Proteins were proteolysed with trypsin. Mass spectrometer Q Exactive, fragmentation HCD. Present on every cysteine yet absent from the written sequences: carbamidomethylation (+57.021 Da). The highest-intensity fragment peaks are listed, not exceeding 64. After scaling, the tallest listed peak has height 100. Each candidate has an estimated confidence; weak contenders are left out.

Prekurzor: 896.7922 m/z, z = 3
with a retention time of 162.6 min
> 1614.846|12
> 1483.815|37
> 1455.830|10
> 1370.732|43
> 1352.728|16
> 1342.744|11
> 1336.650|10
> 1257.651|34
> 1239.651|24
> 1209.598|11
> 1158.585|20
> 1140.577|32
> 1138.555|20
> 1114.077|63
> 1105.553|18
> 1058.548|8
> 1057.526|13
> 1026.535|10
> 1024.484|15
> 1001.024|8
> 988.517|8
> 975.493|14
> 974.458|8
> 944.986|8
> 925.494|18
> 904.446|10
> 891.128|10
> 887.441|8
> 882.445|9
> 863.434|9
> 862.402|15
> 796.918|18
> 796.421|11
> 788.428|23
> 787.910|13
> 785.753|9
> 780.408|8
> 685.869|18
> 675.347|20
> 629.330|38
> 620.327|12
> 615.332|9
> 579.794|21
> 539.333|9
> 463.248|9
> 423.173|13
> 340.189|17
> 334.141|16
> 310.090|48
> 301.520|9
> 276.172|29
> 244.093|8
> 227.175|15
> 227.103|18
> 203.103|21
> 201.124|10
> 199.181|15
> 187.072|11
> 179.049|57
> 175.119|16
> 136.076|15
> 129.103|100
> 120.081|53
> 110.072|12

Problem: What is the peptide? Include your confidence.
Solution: {"DAFKPELYGDSIIVNTHINLEGSR": "99%"}

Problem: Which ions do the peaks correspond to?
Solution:
1114.08: y20++
120.08: imm. F
1257.65: b23++
1140.58: y10
1239.65: y11
788.43: y7
675.35: y6
925.49: y8
1105.55: y20-NH3++
340.19: internal-PEL
175.12: y1
334.14: b3
1352.73: y12
136.08: imm. Y
620.33: y11++
110.07: imm. H
187.07: b2
1026.54: y9
891.13: precursor-NH3+++
1336.65: b12
785.75: y21+++
882.45: b16++
463.25: y8++
1001.02: y18++